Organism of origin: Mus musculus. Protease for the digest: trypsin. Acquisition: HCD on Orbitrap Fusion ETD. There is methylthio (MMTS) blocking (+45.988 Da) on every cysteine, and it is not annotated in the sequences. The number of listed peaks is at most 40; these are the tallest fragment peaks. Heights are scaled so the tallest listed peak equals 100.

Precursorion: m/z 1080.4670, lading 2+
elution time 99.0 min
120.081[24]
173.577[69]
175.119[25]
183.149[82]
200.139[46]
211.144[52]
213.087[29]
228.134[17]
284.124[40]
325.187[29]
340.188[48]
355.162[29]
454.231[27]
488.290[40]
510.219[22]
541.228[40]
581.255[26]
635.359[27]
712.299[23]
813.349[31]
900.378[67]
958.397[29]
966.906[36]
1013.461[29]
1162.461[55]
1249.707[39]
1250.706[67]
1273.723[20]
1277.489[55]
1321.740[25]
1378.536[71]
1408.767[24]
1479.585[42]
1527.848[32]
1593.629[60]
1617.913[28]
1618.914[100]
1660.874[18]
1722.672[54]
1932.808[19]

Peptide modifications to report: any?
No, none.

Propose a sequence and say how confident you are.
1) NLPIENTTDCLSTMASVCR	firm, 99%

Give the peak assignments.
ion	m/z
y1 +R	175.119
y4 +SVC	510.219
y5 +A	581.255
y6 +M	712.299
y7 +T	813.349
y8 +S	900.378
y9 +L	1013.461
y10 +C	1162.461
y11 +D	1277.489
y12 +T	1378.536
y13 +T	1479.585
y14 +N	1593.629
y15 +E	1722.672
y17 +PI	1932.808
y17^2	966.906
b2 +NL	228.134
b3 +P	325.187
y17-NH3^2	958.397
a2	200.139
int LP-CO	183.149
int LP	211.144
int PIE	340.188
int PIEN	454.231
Likely co-fragmented peptide: GEPDAAPLSAPAFSLVFPMLK (2+, m/z 1079.57): b3 284.124, y4 488.290, b6 541.228, y5 635.359, y11 1249.707, y15 1617.913